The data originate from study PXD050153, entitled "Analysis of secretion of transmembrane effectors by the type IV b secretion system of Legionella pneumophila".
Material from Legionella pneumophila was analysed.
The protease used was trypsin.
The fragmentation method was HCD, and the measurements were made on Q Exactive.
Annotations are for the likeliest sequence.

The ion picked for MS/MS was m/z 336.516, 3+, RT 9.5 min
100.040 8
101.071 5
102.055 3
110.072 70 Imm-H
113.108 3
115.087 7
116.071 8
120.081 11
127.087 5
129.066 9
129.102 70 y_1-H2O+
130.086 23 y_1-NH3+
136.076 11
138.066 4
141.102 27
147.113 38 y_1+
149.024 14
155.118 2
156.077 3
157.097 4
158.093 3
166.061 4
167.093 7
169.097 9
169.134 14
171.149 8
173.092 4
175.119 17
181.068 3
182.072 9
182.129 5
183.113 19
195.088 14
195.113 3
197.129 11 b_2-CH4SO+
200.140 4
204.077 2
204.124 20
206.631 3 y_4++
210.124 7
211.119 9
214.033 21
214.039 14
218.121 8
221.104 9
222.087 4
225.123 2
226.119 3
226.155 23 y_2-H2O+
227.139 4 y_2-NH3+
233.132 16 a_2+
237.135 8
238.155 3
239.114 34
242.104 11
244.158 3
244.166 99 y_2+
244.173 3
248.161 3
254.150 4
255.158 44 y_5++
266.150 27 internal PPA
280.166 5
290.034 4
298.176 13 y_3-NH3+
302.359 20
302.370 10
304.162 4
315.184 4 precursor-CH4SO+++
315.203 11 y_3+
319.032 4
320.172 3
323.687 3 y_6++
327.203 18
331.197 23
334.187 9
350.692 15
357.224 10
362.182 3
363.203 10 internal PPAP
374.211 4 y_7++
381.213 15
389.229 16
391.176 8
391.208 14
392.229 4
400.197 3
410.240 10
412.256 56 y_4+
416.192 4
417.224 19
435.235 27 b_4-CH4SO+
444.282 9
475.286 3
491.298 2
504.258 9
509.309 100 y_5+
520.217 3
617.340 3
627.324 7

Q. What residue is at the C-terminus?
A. The residue is lysine (K).

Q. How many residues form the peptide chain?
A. Its length is 9 residues.

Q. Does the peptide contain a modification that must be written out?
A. The answer is yes: oxidation on M1.

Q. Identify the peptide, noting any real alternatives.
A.
#1 M(ox)ITHPPAPK (firm)